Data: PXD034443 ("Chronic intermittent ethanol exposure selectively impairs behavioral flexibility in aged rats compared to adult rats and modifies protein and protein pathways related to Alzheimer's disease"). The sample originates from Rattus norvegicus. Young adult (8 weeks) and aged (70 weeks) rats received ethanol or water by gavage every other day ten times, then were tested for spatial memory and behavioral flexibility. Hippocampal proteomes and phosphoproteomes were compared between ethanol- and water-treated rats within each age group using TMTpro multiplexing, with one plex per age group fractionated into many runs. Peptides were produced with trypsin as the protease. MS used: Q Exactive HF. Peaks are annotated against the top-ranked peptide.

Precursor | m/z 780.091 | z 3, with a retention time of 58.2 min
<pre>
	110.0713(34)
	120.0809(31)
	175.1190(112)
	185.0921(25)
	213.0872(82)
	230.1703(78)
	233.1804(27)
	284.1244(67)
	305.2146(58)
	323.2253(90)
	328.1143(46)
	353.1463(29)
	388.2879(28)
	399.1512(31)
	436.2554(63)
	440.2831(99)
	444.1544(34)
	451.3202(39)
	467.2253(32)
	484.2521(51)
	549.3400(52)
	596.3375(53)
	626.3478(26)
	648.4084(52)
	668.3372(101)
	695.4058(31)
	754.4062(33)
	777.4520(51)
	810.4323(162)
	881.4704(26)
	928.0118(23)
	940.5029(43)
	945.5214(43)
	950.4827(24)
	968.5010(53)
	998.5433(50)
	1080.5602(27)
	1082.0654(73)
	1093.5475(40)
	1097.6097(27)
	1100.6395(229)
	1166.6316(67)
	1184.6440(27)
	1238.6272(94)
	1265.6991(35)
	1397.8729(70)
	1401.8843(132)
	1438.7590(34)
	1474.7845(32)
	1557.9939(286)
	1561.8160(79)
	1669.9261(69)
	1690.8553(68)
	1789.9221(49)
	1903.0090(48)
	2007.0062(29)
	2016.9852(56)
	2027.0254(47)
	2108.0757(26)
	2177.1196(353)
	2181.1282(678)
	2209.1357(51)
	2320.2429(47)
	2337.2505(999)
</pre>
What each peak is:
y1 +R	175.1190
y4 +PPD	484.2521
y6 +PS	668.3372
y7 +K[TMTpro]	1100.6395
y11	1474.7845
y12 +S	1561.8160
y13 +E	1690.8553
y14 +V	1789.9221
y15 +L	1903.0090
b1 +[TMTpro]-M	436.2554
b2 +L	549.3400
b3 +V	648.4084
b4 +E	777.4520
b9	1238.6272
b12++ +K[TMTpro]PS	928.0118
y4-NH3	467.2253
whole tag	305.2146
Suggested sequence: [TMTpro]-MLVESGTTDK[TMTpro]PSPPDR
Estimated probability: 99%
Mods: a TMTpro tag on the N-terminus and a TMTpro tag on K10
Elemental formula: C88[13C]14H170N22[15N]4O33S
Calculated monoisotopic mass: 2337.2495 Da
Explained intensity: 21%
Bonds covered: 9 of 15
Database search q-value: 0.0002
Protein match: E3 ubiquitin-protein ligase HERC2 (Herc2, A0A0G2JUC9)
Residues: 2000-2015
Taxon: Rattus norvegicus
Measured neutral mass: 2337.251 Da
Residues the ladder does not order: G6-D9, P11-S12, P13-D15